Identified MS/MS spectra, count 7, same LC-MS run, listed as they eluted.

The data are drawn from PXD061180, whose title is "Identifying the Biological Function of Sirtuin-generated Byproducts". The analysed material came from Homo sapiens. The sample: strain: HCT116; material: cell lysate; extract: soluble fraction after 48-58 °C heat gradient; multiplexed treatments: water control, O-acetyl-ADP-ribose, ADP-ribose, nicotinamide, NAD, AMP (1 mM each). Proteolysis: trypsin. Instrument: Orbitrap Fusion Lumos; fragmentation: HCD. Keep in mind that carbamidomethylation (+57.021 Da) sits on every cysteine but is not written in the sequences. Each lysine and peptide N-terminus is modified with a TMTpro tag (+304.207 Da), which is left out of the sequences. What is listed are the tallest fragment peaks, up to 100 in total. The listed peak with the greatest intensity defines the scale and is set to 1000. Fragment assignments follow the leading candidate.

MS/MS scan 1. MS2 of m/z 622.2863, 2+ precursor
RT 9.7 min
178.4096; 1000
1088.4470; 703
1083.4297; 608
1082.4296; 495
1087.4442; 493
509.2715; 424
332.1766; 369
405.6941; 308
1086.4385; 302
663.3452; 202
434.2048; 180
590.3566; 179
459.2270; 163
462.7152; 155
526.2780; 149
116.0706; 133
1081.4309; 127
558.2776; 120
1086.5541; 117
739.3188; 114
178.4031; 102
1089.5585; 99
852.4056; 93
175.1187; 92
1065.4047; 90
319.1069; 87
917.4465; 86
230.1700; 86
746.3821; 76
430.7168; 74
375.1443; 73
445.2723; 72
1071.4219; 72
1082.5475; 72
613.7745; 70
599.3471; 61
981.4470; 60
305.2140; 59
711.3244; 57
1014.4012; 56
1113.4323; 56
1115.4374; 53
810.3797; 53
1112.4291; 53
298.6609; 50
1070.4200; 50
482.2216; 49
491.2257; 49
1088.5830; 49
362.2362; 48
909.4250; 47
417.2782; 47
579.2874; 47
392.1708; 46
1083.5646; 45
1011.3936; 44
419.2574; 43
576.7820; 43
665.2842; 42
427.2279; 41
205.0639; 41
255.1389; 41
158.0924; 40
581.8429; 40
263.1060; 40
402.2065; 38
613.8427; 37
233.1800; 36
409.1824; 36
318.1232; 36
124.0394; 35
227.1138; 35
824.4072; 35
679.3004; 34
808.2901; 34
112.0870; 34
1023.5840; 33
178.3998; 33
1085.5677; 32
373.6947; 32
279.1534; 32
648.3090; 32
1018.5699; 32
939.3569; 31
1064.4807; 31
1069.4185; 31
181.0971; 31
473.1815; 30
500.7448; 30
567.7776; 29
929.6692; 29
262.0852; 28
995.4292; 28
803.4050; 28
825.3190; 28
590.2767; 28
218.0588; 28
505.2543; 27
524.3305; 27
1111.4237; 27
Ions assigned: y1 = 175.1187; y3 = 392.1708; y4 = 505.2543; y5 = 665.2842; y6 = 825.3190; b1 = 419.2574; b2 = 579.2874; b3 = 739.3188; b4 = 852.4056; b5 = 909.4250; y1-NH3 = 158.0924; y2-NH3 = 318.1232; y3-NH3 = 375.1443; y6-NH3 = 808.2901; a3 = 711.3244; a4 = 824.4072; precursor-NH3^2+ = 613.7745; imm(R-NH3) = 112.0870; whole tag = 305.2140
Top hit: NCCIGCR
Probability: 0.90
Other candidates: -

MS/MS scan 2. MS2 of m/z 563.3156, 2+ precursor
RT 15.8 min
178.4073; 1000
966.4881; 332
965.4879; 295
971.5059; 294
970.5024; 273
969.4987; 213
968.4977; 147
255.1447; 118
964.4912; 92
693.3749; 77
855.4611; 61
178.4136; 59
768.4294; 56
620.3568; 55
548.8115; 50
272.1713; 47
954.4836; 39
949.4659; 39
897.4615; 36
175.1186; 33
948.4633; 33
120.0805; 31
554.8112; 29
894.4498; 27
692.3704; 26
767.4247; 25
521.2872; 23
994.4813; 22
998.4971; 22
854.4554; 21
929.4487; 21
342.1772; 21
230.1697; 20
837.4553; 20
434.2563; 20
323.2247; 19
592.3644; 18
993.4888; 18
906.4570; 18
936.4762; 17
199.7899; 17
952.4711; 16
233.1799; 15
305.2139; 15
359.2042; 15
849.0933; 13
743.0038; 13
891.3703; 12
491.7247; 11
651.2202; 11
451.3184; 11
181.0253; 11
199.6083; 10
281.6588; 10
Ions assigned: y1 = 175.1186; y2 = 272.1713; y3 = 359.2042; y6 = 692.3704; b1 = 434.2563; b2 = 521.2872; b3 = 620.3568; b4 = 767.4247; b5 = 854.4554; y2-NH3 = 255.1447; y3-NH3 = 342.1772; a3 = 592.3644; imm(F) = 120.0805; whole tag = 305.2139
Top hit: ESVFSPR
Probability: 0.90
Other candidates: -

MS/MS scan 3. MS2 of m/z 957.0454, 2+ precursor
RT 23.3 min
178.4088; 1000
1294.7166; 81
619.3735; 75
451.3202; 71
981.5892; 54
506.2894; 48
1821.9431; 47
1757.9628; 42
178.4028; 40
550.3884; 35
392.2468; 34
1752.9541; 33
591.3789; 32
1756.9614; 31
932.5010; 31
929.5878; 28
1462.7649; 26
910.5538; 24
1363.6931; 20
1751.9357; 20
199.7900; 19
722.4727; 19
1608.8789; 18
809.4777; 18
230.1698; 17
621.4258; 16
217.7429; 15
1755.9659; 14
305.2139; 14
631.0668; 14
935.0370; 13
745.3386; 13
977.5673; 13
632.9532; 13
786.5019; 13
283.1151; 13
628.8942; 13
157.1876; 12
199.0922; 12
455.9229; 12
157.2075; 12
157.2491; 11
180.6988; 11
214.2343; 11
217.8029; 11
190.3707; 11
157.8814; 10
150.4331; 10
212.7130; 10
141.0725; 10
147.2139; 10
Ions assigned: y1 = 451.3202; y2 = 550.3884; y3 = 621.4258; y4 = 722.4727; y6 = 910.5538; y7 = 981.5892; y10 = 1294.7166; b1 = 392.2468; b2 = 506.2894; b3 = 619.3735; b6 = 932.5010; b11 = 1363.6931; b12 = 1462.7649; a3 = 591.3789; whole tag = 305.2139
Top hit: SNLPTDASTTAVK
Probability: 0.99
Other candidates: -

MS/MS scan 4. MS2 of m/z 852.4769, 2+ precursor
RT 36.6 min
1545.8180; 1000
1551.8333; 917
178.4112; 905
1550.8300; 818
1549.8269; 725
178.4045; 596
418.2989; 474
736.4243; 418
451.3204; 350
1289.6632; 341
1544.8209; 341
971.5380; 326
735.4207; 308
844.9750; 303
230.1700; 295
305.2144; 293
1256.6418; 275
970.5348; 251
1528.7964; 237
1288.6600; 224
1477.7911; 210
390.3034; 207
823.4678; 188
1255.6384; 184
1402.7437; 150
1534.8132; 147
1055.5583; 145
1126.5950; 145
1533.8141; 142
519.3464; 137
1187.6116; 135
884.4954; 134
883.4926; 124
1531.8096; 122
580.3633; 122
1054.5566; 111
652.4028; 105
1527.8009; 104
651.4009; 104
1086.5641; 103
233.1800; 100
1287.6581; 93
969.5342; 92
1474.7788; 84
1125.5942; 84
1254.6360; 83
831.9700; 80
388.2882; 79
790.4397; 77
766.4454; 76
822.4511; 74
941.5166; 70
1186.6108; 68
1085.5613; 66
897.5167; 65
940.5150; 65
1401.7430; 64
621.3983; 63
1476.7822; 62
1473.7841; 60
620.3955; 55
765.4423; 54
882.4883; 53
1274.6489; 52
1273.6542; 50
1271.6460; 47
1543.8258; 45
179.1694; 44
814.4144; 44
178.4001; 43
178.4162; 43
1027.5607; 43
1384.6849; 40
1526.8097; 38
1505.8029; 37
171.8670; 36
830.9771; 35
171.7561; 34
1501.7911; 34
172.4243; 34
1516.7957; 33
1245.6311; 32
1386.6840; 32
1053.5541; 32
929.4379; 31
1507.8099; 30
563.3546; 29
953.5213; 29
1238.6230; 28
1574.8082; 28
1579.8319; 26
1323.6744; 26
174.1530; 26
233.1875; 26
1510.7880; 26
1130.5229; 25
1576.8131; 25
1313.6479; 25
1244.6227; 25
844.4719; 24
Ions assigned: y1 = 451.3204; y2 = 580.3633; y3 = 651.4009; y4 = 765.4423; y6 = 969.5342; b1 = 418.2989; b2 = 519.3464; b3 = 620.3955; b4 = 735.4207; b5 = 882.4883; b7 = 1053.5541; a1 = 390.3034; whole tag = 305.2144
Top hit: LTTDFGNAEK
Probability: 0.90
Other candidates: -

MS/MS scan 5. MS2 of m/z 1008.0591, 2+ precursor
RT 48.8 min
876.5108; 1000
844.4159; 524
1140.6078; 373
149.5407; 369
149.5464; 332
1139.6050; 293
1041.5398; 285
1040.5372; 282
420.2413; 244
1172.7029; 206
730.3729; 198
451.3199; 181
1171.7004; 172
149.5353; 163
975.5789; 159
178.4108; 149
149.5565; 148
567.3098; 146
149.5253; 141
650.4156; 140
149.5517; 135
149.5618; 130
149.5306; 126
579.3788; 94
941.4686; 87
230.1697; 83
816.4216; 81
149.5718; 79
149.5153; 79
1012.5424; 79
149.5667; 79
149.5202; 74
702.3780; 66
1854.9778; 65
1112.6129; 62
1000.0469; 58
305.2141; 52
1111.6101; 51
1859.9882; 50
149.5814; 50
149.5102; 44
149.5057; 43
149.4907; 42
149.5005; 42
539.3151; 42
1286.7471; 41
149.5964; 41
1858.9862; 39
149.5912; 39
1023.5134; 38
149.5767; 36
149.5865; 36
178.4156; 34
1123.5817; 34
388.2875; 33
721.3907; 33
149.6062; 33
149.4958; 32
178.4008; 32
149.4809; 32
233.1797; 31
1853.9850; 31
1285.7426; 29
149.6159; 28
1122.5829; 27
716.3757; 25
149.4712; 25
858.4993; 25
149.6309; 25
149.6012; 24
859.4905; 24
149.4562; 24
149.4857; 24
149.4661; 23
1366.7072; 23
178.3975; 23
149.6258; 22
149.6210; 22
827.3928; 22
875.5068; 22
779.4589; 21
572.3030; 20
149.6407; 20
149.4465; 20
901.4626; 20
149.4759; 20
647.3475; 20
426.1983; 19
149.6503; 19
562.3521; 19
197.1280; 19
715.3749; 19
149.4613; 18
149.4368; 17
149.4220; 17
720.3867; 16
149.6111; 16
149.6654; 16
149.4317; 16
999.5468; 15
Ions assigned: y1 = 451.3199; y2 = 579.3788; y3 = 650.4156; y4 = 779.4589; y5 = 876.5108; y6 = 975.5789; y8 = 1171.7004; y9 = 1285.7426; b1 = 420.2413; b2 = 567.3098; b3 = 730.3729; b4 = 844.4159; b5 = 941.4686; b6 = 1040.5372; b7 = 1139.6050; y2-NH3 = 562.3521; y5-H2O = 858.4993; y5-NH3 = 859.4905; b4-NH3 = 827.3928; b6-NH3 = 1023.5134; b7-NH3 = 1122.5829; a2 = 539.3151; a3 = 702.3780; a4 = 816.4216; a6 = 1012.5424; a7 = 1111.6101; precursor-NH3^2+ = 999.5468; internal PV = 197.1280; internal PEAQ = 426.1983; whole tag = 305.2141; b6 13C = 1041.5398; a7 13C = 1112.6129; b7-NH3 13C = 1123.5817; b7 13C = 1140.6078; y8 13C = 1172.7029; y9 13C = 1286.7471
Top hit: DFYNPVVPEAQK
Probability: 0.99
Other candidates: -

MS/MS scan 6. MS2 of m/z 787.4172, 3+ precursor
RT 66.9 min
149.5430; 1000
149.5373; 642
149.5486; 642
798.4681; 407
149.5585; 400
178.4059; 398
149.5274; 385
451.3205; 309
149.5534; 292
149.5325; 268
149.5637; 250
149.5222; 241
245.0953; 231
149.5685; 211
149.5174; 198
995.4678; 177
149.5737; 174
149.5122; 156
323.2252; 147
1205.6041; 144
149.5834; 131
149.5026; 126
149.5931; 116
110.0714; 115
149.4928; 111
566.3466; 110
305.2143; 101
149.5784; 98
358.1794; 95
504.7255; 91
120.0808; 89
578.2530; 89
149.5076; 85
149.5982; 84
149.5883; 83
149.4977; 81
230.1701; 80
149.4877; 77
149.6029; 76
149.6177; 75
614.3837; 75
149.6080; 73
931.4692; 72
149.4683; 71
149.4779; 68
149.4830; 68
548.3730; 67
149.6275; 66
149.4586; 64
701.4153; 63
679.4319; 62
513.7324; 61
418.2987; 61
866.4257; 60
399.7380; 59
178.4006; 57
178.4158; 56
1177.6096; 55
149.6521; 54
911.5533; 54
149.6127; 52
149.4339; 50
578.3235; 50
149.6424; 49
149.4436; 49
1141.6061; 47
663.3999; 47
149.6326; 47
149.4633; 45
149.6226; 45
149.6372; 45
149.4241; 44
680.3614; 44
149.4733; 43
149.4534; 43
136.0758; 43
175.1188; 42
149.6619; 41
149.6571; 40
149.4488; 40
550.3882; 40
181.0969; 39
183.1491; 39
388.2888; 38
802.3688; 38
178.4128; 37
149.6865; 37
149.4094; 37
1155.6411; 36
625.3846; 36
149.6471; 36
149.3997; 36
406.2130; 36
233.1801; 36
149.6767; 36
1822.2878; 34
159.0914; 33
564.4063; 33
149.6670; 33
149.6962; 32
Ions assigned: y1 = 451.3205; y2 = 614.3837; y3 = 701.4153; y4 = 798.4681; y4^2+ = 399.7380; y5 = 911.5533; y7 = 1155.6411; y7^2+ = 578.3235; b1 = 418.2987; b3 = 680.3614; b5 = 866.4257; b6 = 995.4678; b8 = 1205.6041; b6-CH4SO = 931.4692; b8-CH4SO = 1141.6061; a8 = 1177.6096; imm(Y) = 136.0758; whole tag = 305.2143
Top hit: LM(ox)DGEEPLPM(ox)LPSYK
Probability: 0.90
Other candidates: -

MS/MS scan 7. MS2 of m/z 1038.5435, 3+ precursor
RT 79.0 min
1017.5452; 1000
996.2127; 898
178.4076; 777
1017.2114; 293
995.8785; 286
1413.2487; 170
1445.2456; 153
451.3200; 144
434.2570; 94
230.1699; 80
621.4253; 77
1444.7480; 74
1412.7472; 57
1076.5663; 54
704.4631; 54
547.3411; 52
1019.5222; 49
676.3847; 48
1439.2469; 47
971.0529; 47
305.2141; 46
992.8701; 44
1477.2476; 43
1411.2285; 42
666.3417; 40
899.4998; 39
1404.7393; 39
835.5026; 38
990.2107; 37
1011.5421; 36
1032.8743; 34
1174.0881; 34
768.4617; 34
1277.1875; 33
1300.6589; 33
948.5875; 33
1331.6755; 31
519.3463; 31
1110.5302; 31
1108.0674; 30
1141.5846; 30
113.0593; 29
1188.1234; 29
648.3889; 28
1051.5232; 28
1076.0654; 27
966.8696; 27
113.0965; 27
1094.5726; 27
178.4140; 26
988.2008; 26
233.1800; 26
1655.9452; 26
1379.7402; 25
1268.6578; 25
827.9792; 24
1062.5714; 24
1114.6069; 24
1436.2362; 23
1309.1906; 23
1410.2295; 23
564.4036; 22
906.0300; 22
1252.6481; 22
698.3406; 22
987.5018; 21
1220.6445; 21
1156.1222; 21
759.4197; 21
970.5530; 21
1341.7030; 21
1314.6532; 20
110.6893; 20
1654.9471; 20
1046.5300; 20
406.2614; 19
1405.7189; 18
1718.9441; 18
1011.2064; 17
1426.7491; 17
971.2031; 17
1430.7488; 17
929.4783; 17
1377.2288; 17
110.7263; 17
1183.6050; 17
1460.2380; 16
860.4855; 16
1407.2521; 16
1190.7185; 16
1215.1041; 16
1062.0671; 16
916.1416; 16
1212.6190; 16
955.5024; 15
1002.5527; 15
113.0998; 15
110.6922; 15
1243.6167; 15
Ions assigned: y1 = 451.3200; y2 = 564.4036; y3 = 621.4253; y4 = 768.4617; y5 = 899.4998; y13 = 1718.9441; y15^2+ = 1002.5527; b1 = 434.2570; b2 = 547.3411; b3 = 676.3847; b7 = 1110.5302; b9^2+ = 698.3406; b16^2+ = 1051.5232; b17^2+ = 1108.0674; y4-CH4SO = 704.4631; y5-CH4SO = 835.5026; y6-CH4SO = 948.5875; y8-CH4SO = 1190.7185; y13-CH4SO = 1654.9471; y15-CH4SO^2+ = 970.5530; y21-H2O^2+ = 1331.6755; b4-CH4SO = 759.4197; b7-CH4SO = 1046.5300; a1 = 406.2614; a2 = 519.3463; a3 = 648.3889; precursor-CH4SO^3+ = 1017.2114; precursor-NH3^3+ = 1032.8743; whole tag = 305.2141; y15-CH4SO^2+ 13C = 971.0529; precursor-CH4SO^3+ 13C = 1017.5452; y13-CH4SO 13C = 1655.9452
Top hit: EIEM(ox)ASEERPPAQALEIMM(ox)GLK
Probability: 0.85
Other candidates: -